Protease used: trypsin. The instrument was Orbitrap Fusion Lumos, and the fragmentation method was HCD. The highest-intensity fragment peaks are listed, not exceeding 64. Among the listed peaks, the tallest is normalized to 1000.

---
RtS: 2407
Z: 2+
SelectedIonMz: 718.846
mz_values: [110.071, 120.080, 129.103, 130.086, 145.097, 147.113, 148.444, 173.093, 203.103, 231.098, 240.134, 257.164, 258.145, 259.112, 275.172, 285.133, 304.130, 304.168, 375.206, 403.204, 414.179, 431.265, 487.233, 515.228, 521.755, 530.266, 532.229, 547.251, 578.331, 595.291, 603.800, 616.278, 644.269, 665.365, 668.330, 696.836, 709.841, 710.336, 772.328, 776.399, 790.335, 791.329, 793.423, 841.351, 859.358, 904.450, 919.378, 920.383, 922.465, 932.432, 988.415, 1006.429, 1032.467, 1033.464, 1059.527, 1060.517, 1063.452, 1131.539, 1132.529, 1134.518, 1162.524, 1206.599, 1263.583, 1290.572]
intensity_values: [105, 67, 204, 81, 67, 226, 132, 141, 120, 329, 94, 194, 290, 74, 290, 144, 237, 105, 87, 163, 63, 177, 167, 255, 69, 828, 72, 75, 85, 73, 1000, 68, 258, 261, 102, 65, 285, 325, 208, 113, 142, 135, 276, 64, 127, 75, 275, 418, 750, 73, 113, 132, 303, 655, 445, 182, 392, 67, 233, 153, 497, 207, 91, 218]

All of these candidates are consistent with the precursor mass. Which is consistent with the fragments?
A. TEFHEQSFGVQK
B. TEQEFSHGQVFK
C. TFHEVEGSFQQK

Choice A (TEFHEQSFGVQK).

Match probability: 0.99
Peak assignments:
m/z 147.11: y1
m/z 275.17: y2
m/z 431.27: y4
m/z 578.33: y5
m/z 665.37: y6
m/z 793.42: y7
m/z 922.47: y8
m/z 1059.53: y9
m/z 530.27: y9^2
m/z 1206.60: y10
m/z 603.80: y10^2
m/z 231.10: b2
m/z 515.23: b4
m/z 644.27: b5
m/z 772.33: b6
m/z 859.36: b7
m/z 1006.43: b8
m/z 1063.45: b9
m/z 532.23: b9^2
m/z 1162.52: b10
m/z 1290.57: b11
m/z 129.10: y1-H2O
m/z 130.09: y1-NH3
m/z 257.16: y2-H2O
m/z 258.15: y2-NH3
m/z 776.40: y7-NH3
m/z 904.45: y8-H2O
m/z 521.76: y9-NH3^2
m/z 595.29: y10-NH3^2
m/z 841.35: b7-H2O
m/z 988.42: b8-H2O
m/z 203.10: a2
m/z 487.23: a4
m/z 616.28: a5
m/z 1134.52: a10
m/z 709.84: precursor-H2O^2
m/z 710.34: precursor-NH3^2
m/z 285.13: int FH
m/z 304.17: int FGV
m/z 414.18: int EFH
m/z 110.07: imm. H
m/z 120.08: imm. F